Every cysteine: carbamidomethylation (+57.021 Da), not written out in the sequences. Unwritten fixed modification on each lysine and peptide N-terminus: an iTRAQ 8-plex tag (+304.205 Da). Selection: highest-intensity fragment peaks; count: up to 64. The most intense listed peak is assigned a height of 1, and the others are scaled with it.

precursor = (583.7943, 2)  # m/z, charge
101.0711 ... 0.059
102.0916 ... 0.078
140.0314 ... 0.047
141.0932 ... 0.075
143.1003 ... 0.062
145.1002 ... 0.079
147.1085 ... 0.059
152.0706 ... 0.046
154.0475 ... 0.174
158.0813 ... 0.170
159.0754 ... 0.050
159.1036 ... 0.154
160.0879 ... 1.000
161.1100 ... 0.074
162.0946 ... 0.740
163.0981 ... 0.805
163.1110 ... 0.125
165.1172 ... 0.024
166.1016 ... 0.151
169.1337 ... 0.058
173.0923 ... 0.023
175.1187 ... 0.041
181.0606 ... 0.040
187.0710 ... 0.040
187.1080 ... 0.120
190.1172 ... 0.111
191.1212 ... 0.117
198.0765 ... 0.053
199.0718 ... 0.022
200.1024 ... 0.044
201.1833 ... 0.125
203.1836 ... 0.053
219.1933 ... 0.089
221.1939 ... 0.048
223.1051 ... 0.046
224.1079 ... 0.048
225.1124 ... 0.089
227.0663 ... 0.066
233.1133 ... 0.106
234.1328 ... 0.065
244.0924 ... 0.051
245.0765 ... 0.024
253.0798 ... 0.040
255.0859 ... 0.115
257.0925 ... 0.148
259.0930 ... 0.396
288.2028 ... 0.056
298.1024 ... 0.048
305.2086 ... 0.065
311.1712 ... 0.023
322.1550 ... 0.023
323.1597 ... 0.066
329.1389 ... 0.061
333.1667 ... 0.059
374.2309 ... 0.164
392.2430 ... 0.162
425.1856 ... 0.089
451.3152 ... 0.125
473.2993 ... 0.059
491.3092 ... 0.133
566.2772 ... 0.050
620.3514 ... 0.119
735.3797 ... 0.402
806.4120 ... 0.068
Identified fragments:
mz,ion
735.3797,b4
392.2430,b1
491.3092,b2
620.3514,b3
233.1133,y2
806.4120,b5
305.2086,cleaved tag
473.2993,b2-H2O
101.0711,imm Q
Shortlist: {"SVEDAQDV": "leaning"}
Observed mass: 1165.574 Da

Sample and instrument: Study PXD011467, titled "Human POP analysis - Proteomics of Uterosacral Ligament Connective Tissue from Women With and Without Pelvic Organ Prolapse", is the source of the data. The biological source of the sample is Homo sapiens. The digest was prepared with trypsin. The measurements were made on Q Exactive.